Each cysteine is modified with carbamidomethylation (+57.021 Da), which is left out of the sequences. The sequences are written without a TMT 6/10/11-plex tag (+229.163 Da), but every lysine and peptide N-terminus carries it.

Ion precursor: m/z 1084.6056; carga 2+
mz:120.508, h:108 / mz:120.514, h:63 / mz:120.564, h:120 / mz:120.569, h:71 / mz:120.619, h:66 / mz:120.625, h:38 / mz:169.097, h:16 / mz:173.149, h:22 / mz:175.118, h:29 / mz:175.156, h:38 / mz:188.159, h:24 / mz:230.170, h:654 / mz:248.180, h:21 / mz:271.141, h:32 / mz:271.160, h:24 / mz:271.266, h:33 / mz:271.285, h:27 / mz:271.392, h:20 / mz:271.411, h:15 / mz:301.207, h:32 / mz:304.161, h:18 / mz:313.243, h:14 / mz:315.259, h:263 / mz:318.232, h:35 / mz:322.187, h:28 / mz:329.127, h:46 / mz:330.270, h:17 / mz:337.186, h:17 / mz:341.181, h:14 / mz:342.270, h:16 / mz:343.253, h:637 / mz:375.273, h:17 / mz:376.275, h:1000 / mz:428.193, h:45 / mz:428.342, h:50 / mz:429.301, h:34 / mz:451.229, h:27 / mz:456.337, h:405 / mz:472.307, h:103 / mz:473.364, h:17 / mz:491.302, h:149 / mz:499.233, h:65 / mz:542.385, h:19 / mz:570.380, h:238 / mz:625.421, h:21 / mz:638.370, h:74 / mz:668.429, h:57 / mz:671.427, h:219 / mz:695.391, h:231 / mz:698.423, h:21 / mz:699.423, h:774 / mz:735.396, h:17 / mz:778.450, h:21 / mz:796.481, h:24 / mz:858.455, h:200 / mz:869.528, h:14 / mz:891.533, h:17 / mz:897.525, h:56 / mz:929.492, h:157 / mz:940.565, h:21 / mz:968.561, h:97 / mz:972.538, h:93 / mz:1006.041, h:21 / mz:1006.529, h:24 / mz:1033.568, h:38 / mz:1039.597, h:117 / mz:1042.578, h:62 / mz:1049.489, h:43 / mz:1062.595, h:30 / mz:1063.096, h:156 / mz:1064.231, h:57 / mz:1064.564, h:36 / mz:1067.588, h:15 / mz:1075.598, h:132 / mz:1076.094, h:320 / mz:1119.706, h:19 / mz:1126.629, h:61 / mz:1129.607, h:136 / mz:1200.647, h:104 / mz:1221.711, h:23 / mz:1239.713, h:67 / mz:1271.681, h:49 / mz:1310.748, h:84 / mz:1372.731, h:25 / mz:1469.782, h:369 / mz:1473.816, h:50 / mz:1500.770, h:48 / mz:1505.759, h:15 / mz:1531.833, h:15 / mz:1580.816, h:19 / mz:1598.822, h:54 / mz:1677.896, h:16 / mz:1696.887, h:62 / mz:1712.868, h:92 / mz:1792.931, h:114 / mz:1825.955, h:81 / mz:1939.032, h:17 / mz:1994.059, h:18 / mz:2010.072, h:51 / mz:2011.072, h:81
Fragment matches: 376.275 is y1 +K, 491.302 is y2 +D, 638.370 is y3 +F, 695.391 is y4 +G, 858.455 is y5 +Y, 929.492 is y6 +A, 1042.578 is y7 +L, 1129.607 is y8 +S, 1200.647 is y9 +A, 1271.681 is y10 +A, 1372.731 is y11 +T, 1469.782 is y12 +P, 735.396 is y12(2+), 1598.822 is y13 +E, 1712.868 is y14 +N, 1825.955 is y15 +I, 343.253 is b1 +I, 456.337 is b2 +I, 570.380 is b3 +N, 699.423 is b4 +E, 796.481 is b5 +P, 897.525 is b6 +T, 968.561 is b7 +A, 1039.597 is b8 +A, 1126.629 is b9 +S, 1239.713 is b10 +L, 1310.748 is b11 +A, 1473.816 is b12 +Y, 1677.896 is b14 +GF, 1792.931 is b15 +D, 1580.816 is y13-H2O, 1221.711 is b10-H2O, 315.259 is a1, 428.342 is a2, 542.385 is a3, 671.427 is a4, 869.528 is a6, 940.565 is a7, 1075.598 is p-H2O(2+), 1076.094 is p-NH3(2+), 341.181 is int(PTAA), 230.170 is whole tag
Peptide: IINEPTAASLAYGFDK [0.99]
PTMs: only the fixed ones; Elemental formula: C94[13C]8H160N20[15N]2O29; Bond coverage: 15 of 15

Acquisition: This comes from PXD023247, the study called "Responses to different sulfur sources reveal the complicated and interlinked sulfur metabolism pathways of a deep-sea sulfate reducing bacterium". Taxon: Oceanidesulfovibrio marinus. Conditions of this sample: run type: fraction series; strain: CS1; material: cells. Protease for the digest: trypsin. Measured on Q Exactive Plus (HCD).